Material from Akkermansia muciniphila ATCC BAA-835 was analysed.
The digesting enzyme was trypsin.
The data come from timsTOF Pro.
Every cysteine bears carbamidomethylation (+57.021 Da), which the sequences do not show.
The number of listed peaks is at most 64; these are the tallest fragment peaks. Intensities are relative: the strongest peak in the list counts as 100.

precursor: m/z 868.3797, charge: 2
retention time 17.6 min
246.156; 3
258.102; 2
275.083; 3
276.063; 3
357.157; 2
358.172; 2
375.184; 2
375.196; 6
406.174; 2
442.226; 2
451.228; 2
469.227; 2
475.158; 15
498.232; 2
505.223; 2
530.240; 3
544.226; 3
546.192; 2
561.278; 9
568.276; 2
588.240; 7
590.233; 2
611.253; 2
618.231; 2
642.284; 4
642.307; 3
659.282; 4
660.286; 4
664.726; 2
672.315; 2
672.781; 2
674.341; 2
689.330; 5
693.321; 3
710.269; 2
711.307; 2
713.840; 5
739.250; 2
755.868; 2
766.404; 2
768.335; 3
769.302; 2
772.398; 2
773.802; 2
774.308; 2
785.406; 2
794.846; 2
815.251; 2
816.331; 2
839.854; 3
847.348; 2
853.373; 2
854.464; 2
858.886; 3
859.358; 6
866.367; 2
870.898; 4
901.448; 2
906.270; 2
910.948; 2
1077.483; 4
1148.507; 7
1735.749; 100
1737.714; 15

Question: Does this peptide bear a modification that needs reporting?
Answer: The answer is no.

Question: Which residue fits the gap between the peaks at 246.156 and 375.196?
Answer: Between the peaks lies a gap of 129.040, matching glutamate (E), for which the residue mass is 129.043.

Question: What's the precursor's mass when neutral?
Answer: 1734.745 Da, calculated as (m/z − 1.00728) × 2.

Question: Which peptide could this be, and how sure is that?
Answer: {"AEGGCLADCLQWEAR": "99%"}

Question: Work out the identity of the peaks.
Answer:
246.156  y2
258.102  b3
358.172  y3-NH3
375.196  y3
475.158  b5
530.240  y8-H2O 2+
561.278  y4
588.240  b6
659.282  b7
672.315  y5-NH3
689.330  y5
711.307  y11 2+
768.335  y13 2+
774.308  b8
785.406  y6-NH3
859.358  p-H2O 2+
1077.483  y8
1148.507  y9
1735.749  p

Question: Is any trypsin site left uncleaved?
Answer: Count: 0.

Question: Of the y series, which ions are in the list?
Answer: y2, y3, y4, y5, y8, y9, y11 and y13.

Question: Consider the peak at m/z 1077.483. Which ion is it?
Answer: Peak at m/z 1077.483, assigned y8: the last 8 residues (DCLQWEAR), charge 1+.